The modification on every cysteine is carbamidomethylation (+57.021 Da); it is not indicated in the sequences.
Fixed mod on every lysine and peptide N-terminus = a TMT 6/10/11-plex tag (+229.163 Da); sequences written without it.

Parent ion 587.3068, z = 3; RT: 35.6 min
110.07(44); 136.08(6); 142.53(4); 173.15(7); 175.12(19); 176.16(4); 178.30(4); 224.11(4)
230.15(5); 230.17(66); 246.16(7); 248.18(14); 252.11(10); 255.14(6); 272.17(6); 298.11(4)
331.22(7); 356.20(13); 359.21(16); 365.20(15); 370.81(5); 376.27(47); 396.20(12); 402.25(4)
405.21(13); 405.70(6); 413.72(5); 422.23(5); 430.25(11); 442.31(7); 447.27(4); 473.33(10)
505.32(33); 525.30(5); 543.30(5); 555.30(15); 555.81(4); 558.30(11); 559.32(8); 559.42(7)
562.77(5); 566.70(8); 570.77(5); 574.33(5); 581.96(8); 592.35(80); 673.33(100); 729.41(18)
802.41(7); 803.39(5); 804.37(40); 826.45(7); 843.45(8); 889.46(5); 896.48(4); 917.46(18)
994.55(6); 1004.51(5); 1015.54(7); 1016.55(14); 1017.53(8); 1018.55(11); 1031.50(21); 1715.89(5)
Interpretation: EAQDMLNHSEK
ID confidence: 0.99
Elemental formula: C68[13C]8H124N18[15N]2O25S
Theoretical neutral mass: 1758.8976 Da
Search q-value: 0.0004
Neutral mass: 1758.899 Da
Stretches of unproven order: none
Ion assignments:
immonium H: 110.07
internal NH-CO: 224.11
intact tag: 230.17
internal NH: 252.11
a1: 331.22
y4-H2O^2: 356.20
b1: 359.21
y4^2: 365.20
y1: 376.27
a2: 402.25
y5-NH3^2: 413.72
y5^2: 422.23
b2: 430.25
y2: 505.32
b3: 558.30
y3-H2O: 574.33
y3: 592.35
b4: 673.33
y4: 729.41
b5: 804.37
y5: 843.45
a6: 889.46
b6: 917.46
b7: 1031.50

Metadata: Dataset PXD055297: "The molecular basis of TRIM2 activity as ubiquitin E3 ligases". Species in the dataset: Homo sapiens and Mus musculus. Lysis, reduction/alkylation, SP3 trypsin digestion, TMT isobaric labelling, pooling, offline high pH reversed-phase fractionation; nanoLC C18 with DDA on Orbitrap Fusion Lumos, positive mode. Experimental condition: method: TMT isobaric labelling, high pH reversed-phase fractionation, nanoLC-MS/MS DDA; fraction: fraction 7. Proteolysis was carried out with trypsin. Fragmentation: HCD.